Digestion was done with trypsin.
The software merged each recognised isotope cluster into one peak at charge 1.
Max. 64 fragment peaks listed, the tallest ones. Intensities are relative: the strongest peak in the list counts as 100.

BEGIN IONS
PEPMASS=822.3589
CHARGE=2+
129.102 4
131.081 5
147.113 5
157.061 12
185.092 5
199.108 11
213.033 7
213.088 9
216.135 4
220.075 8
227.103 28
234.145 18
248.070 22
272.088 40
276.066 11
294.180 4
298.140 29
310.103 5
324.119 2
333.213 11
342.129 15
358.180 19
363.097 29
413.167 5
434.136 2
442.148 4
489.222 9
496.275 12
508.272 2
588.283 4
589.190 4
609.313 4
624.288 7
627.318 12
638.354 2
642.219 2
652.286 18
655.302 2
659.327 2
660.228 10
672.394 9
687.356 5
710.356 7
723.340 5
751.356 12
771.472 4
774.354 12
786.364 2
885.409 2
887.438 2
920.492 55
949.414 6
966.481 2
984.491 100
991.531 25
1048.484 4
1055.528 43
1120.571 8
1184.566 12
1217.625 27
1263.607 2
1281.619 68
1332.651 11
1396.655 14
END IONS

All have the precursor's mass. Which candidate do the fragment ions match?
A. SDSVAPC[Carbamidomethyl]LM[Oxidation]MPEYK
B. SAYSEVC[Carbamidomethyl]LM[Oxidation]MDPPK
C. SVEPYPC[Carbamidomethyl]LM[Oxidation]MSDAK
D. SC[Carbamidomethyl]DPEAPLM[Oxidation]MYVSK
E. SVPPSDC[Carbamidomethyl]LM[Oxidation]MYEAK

Answer: D

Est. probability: 98%
Ion assignments:
129.102  y(1)-H2O
147.113  y(1)
185.092  int(DP-CO)
199.108  int(PE-CO)
213.088  int(DP)
216.135  y(2)-H2O
220.075  a(2)
227.103  int(PE)
234.145  y(2)
248.070  b(2)
276.066  int(C[Carbamidomethyl]D)
298.140  int(PEA)
324.119  int(DPE-H2O)
333.213  y(3)
342.129  int(DPE)
358.180  int(PLM[Oxidation])
363.097  b(3)
413.167  int(DPEA)
442.148  int(M[Oxidation]MY)
489.222  int(PLM[Oxidation]M)
496.275  y(4)
589.190  b(5)
609.313  y(5)-H2O
627.318  y(5)
642.219  b(6)-H2O
652.286  int(PLM[Oxidation]MY)
660.228  b(6)
710.356  y(6)-CH4SO
751.356  int(PLM[Oxidation]MYV)
774.354  y(6)
887.438  y(7)
920.492  y(8)-CH4SO
966.481  y(8)-H2O
984.491  y(8)
991.531  y(9)-CH4SO
1055.528  y(9)
1120.571  y(10)-CH4SO
1184.566  y(10)
1217.625  y(11)-CH4SO
1263.607  y(11)-H2O
1281.619  y(11)
1332.651  y(12)-CH4SO
1396.655  y(12)